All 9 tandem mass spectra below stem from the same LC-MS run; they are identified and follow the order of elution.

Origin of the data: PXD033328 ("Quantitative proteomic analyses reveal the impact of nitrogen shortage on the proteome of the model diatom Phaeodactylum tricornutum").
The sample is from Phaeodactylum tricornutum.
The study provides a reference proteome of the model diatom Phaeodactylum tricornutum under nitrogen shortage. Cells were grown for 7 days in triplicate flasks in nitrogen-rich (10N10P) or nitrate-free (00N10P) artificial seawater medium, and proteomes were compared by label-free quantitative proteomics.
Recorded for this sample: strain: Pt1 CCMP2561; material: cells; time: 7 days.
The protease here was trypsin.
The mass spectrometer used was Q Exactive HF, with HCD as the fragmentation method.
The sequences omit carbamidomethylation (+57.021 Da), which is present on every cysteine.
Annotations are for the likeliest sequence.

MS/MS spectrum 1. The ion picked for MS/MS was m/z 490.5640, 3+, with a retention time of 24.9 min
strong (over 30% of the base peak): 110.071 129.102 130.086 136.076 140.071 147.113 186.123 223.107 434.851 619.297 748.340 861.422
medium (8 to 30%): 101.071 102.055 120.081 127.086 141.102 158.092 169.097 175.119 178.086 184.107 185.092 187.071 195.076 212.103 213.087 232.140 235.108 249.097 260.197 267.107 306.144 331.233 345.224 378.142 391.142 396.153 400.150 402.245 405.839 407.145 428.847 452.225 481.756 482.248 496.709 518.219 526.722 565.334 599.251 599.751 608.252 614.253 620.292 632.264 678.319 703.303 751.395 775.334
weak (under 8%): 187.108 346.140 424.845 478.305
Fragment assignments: 175.119: y1 +R, 232.140: y2 +G, 345.224: y3 +L, 402.245: y4 +G, 619.297: y6 +GC, 748.340: y7 +E, 861.422: y8 +L, 678.319: y12^2, 158.092: y1-17, 186.123: a2, 378.142: int. EEH-18, 396.153: int. EEH, 102.055: immonium E, 110.071: immonium H
Likeliest peptide: NVEEHLEGCGLGR
Posterior probability: 99%
Mods: only the fixed ones | Elemental formula: C59H96N20O22S | Calculated mass: 1468.6729 Da | Precursor mass error: -1.8 ppm | Cleavages seen: 8 of 12 | Neutral mass: 1468.670 Da

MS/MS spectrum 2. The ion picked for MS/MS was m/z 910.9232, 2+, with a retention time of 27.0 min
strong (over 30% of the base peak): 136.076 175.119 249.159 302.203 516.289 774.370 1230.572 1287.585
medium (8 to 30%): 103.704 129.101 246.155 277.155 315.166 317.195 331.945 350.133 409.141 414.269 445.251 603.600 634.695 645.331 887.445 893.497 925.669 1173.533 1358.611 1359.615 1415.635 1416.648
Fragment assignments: 175.119: y1 +R, 246.155: y2 +A, 317.195: y3 +A, 445.251: y4 +Q, 516.289: y5 +A, 645.331: y6 +E, 774.370: y7 +E, 887.445: y8 +I, 1173.533: y11 +GDN, 1230.572: y12 +G, 1287.585: y13 +G, 1358.611: y14 +A, 1415.635: y15 +G, 277.155: b2 +LY, 249.159: a2, 350.133: int. YEG, 136.076: immonium Y, 1359.615: y14 isotope, 1416.648: y15 isotope
Likeliest peptide: LYEGAGGGDNIEEAQAAR
Posterior probability: 99%
Mods: none | Elemental formula: C75H117N23O30 | Calculated mass: 1819.8337 Da | Precursor mass error: -1.0 ppm | Cleavages seen: 14 of 17 | Neutral mass: 1819.832 Da

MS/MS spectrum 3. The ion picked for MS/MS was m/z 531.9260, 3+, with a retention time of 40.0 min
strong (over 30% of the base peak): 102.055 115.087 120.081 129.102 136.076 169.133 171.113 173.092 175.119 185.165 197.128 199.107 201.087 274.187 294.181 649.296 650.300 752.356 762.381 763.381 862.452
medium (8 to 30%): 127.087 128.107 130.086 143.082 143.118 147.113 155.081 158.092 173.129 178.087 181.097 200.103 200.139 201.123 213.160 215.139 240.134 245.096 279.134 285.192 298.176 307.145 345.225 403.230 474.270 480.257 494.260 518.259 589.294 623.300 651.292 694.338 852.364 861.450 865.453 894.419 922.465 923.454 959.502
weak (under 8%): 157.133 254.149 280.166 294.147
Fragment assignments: 147.113: y1 +K, 294.181: y2 +F, 494.260: y4 +AE, 623.300: y5 +E, 694.338: y6 +A, 894.419: y8 +EA, 201.087: b2 +AE, 129.102: y1-18, 130.086: y1-17, 173.092: a2, 102.055: immonium E, 120.081: immonium F
Likeliest peptide: AEEEKLEAAEAEFK
Posterior probability: 99%
Mods: none | Elemental formula: C69H108N16O27 | Calculated mass: 1592.7570 Da | Precursor mass error: -0.5 ppm | Cleavages seen: 7 of 13 | Neutral mass: 1592.756 Da

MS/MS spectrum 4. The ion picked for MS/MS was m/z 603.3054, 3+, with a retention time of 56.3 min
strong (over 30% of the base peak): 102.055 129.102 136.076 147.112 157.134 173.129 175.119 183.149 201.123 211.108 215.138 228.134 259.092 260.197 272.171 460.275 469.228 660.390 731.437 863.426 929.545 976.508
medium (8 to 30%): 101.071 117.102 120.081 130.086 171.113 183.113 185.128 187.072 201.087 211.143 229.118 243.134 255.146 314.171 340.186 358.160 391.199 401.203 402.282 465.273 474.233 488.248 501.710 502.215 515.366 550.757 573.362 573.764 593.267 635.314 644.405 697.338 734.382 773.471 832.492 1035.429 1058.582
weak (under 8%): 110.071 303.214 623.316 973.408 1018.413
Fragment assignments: 147.112: y1 +K, 260.197: y2 +L, 460.275: y4 +AE, 573.362: y5 +L, 660.390: y6 +S, 773.471: y7 +I, 391.199: b3 +KFD, 1035.429: b9, 129.102: y1-18, 130.086: y1-17, 474.233: b4-18, 1018.413: b9-17, 101.071: immonium Q, 102.055: immonium E, 120.081: immonium F
Likeliest peptide: KFDTNQDGEISLAELK
Posterior probability: 90%
Mods: none | Elemental formula: C78H126N20O29 | Calculated mass: 1806.9000 Da | Precursor mass error: -3.1 ppm | Cleavages seen: 7 of 15 | Neutral mass: 1806.894 Da
Apparently also in the isolation window: AIPIEEVEPTSEIVKR [z=3] - 175.119: y1, 185.128: b2, 303.214: y2, 402.282: y3, 515.366: y4, 644.405: y5, 731.437: y6, 832.492: y7, 929.545: y8, 1058.582: y9

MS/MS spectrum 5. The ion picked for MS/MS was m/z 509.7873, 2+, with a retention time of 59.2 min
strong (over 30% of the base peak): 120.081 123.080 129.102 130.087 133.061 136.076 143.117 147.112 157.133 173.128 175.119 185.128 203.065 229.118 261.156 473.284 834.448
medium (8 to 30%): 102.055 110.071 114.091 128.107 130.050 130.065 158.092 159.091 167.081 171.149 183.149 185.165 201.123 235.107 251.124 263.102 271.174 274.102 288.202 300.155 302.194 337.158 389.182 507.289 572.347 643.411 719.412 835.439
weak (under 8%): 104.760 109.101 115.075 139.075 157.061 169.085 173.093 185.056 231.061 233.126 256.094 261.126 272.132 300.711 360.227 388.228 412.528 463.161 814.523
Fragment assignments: 175.119: y1 +R, 473.284: y4 +LAN, 572.347: y5 +V, 719.412: y6 +F, 834.448: y7 +D, 185.128: b2 +AI, 300.155: b3 +D, 158.092: y1-17, 272.132: y2-17, 157.133: a2, 360.227: int. FVL, 120.081: immonium F
Likeliest peptide: AIDFVLANR
Posterior probability: 99%
Mods: none | Elemental formula: C46H75N13O13 | Calculated mass: 1017.5607 Da | Precursor mass error: -0.7 ppm | Cleavages seen: 5 of 8 | Neutral mass: 1017.560 Da

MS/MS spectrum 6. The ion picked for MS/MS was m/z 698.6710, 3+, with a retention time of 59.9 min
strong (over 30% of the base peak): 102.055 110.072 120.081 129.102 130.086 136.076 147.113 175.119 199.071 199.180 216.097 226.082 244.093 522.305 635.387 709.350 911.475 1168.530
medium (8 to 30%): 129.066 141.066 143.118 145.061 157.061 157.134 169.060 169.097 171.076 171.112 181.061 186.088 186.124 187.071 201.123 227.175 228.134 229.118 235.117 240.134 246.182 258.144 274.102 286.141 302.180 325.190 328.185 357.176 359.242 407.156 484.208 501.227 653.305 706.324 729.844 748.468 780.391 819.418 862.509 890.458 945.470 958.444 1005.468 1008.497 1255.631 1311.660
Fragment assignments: 147.113: y1 +K, 246.182: y2 +V, 709.350: y6, 780.391: y7 +A, 1008.497: y9 +DL, 1311.660: y12 +GFV, 244.093: b2 +NE, 407.156: b3 +Y, 129.102: y1-18, 130.086: y1-17, 226.082: b2-18, 216.097: a2, 240.134: int. AAP, 328.185: int. VDL, 653.305: int. PHGFVD, 102.055: immonium E, 110.072: immonium H, 120.081: immonium F, 136.076: immonium Y
Likeliest peptide: NEYAAPHGFVDLATCTTVK
Posterior probability: 90%
Mods: only the fixed ones | Elemental formula: C92H140N24O30S | Calculated mass: 2092.9888 Da | Precursor mass error: +1.1 ppm | Cleavages seen: 8 of 18 | Neutral mass: 2092.991 Da

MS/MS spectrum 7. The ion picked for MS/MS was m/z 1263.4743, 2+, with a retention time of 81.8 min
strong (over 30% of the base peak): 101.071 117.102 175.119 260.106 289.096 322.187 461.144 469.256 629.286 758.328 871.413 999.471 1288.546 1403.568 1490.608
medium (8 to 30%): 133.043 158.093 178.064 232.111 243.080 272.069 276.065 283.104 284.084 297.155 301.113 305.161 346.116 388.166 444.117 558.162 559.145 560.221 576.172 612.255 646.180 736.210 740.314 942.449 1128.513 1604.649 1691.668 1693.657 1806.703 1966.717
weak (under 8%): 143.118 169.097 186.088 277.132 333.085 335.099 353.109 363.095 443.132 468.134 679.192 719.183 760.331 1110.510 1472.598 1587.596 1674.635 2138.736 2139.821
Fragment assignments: 175.119: y1 +R, 322.187: y2 +F, 469.256: y3 +F, 629.286: y4 +C, 758.328: y5 +E, 871.413: y6 +L, 942.449: y7 +A, 999.471: y8 +G, 1128.513: y9 +E, 1288.546: y10 +C, 1403.568: y11 +D, 1490.608: y12 +S, 1604.649: y13 +N, 1691.668: y14 +S, 1806.703: y15 +D, 260.106: b2 +VC, 388.166: b3 +Q, 158.093: y1-17, 305.161: y2-17, 612.255: y4-17, 740.314: y5-18, 1110.510: y9-18, 1472.598: y12-18, 232.111: a2, 186.088: int. QG, 276.065: int. DC, 289.096: int. CQ, 301.113: int. QGD, 333.085: int. GDC, 346.116: int. CQG, 363.095: int. CDS, 461.144: int. CQGD, 101.071: immonium Q, 133.043: immonium C(cam)
Likeliest peptide: VCQGDCDSNSDCEGALECFFR
Posterior probability: 99%
Mods: only the fixed ones | Elemental formula: C99H148N30O40S4 | Calculated mass: 2524.9352 Da | Precursor mass error: -0.5 ppm | Cleavages seen: 17 of 20 | Neutral mass: 2524.934 Da

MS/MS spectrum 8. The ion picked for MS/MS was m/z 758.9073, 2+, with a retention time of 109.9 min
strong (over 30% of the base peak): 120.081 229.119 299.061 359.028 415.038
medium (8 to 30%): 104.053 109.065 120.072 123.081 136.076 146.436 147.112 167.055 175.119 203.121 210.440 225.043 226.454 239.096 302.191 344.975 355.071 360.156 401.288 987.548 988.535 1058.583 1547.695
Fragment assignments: 175.119: y1 +R, 401.288: y3 +LI, 987.548: y9, 1058.583: y10 +A, 229.119: b2 +ID, 360.156: b3 +M, 104.053: immonium M
Likeliest peptide: IDMVASEALADLIR
Posterior probability: 90%
Mods: none | Elemental formula: C65H113N17O22S | Calculated mass: 1515.7967 Da | Precursor mass error: +2.2 ppm | Cleavages seen: 6 of 13 | Neutral mass: 1515.800 Da

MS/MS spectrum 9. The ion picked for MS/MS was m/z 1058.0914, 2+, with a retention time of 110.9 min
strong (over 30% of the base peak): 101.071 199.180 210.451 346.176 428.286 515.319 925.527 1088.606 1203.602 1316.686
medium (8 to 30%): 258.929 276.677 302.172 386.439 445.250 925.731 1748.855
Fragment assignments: 428.286: y4, 515.319: y5 +S, 925.527: y9, 1088.606: y10 +Y, 1203.602: y11 +D, 1316.686: y12 +I, 199.180: a2, 346.176: int. PTF, 101.071: immonium Q
Likeliest peptide: LIQPTFVIDYPVDVSPLAK
Posterior probability: 90%
Mods: none | Elemental formula: C101H159N21O28 | Calculated mass: 2114.1663 Da | Precursor mass error: +0.9 ppm | Cleavages seen: 6 of 18 | Neutral mass: 2114.168 Da